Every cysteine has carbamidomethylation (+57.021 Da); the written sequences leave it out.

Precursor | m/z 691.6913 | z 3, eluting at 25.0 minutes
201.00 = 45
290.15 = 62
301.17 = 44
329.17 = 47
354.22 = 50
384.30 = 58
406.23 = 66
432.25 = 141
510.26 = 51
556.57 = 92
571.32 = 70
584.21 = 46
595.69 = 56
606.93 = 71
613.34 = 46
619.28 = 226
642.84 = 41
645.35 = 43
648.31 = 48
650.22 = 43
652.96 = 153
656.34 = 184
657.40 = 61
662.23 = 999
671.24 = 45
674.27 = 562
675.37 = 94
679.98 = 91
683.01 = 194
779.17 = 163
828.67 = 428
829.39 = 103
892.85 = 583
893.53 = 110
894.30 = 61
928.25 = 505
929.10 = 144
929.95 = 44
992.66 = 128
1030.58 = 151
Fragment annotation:
y3 +AEA: 290.15
y6 +QVQ: 645.35
b5: 584.21
b7(2+) +QV: 406.23
b11(2+): 556.57
b12(2+) +T: 606.93
b15(2+) +TDQ: 779.17
b16(2+) +V: 828.67
b17(2+) +Q: 892.85
b18(2+) +A: 928.25
b18(3+): 619.28
b19(2+) +E: 992.66
b19(3+): 662.23
y2-18: 201.00
y18-18(2+): 893.53
y17-17(2+) or y17-18(2+): 829.39
Peptide candidates:
#1 LREGKQVGSGVTTDQVQAEA [99%]
Modifications: none
Mass error: +1.1 ppm
Intensity explained: 60%
Backbone bonds with an ion: 10 of 19
Precursor neutral mass: 2072.052 Da
Termini: one end was not made by the enzyme
Residues whose order the peaks leave open: L1-K5, Q6-V7, G8-V11, T13-D14

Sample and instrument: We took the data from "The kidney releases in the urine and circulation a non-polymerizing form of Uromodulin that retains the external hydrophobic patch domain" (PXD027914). The specimen is from Homo sapiens. The sample: method: Orbitrap Fusion Lumos, chymotrypsin digest, CID. Proteins were proteolysed with chymotrypsin. The experiment used CID for fragmentation. Fragments were measured at unit resolution, so match them within 0.5 m/z.